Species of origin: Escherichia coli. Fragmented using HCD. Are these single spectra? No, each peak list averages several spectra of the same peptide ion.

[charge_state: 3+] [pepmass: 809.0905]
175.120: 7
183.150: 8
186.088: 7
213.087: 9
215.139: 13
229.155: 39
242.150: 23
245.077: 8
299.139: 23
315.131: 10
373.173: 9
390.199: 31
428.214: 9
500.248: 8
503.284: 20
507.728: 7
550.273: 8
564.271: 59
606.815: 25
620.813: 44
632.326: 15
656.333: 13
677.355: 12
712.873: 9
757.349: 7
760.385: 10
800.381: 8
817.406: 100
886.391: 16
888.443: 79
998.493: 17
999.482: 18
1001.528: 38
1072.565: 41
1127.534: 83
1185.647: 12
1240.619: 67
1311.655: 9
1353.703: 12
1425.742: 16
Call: LQAGERDLDEIIAIAGQELNEK (near certain)
Modifications: none | Theoretical neutral mass: 2424.2496 Da | Share of listed intensity explained: 79% | Cleavages seen: 12 of 21 | Residues the ladder does not order: L1-Q2, A3-D9, N20-K22
Fragment ions:
m/z 817.406: y7
m/z 1127.534: b10
m/z 888.443: y8
m/z 1240.619: b11
m/z 564.271: b10++
m/z 620.813: b11++
m/z 1072.565: y10
m/z 1001.528: y9
m/z 390.199: y3
m/z 242.150: b2
m/z 503.284: y4
m/z 999.482: b9 iso1
m/z 998.493: b9
m/z 632.326: y5
m/z 1353.703: b12
m/z 1185.647: y11
m/z 677.355: b12++
m/z 315.131: int(GQE)
m/z 760.385: y6
m/z 373.173: y3-NH3
m/z 712.873: b13++
m/z 428.214: int(GQEL)
m/z 500.248: int(RDLD)
m/z 800.381: y7-NH3
m/z 245.077: int(DE)
m/z 186.088: int(GQ)